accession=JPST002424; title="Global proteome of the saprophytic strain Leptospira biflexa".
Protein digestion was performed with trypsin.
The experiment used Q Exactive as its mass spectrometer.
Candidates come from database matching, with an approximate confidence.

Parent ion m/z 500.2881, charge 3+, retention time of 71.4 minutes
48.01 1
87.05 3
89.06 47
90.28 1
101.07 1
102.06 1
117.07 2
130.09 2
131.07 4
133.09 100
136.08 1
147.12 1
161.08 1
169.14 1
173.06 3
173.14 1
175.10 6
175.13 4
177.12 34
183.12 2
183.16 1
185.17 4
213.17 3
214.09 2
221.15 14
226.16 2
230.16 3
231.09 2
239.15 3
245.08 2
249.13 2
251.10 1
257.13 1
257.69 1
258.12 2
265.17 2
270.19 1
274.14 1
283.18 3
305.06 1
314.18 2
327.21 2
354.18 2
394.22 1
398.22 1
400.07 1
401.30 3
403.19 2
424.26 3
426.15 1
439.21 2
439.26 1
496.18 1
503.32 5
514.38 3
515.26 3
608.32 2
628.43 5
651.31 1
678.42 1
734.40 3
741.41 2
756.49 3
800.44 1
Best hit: LVGDEQTGANIILR
Probability correct: 0.90
Runners-up: none
Modified residues: none
Theoretical neutral mass: 1497.8151 Da
Share of listed intensity explained: 9%
Cleavages seen: 7 of 13
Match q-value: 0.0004
Order taken from the database: L1-V2, D4-T7, G8-A9
Peak assignments:
y(1)+	175.13
y(3)+	401.30
y(4)+	514.38
y(4)++	257.69
y(5)+	628.43
y(7)+	756.49
b(2)+	213.17
b(3)+	270.19
a(2)+	185.17
immonium Q	101.07
immonium E	102.06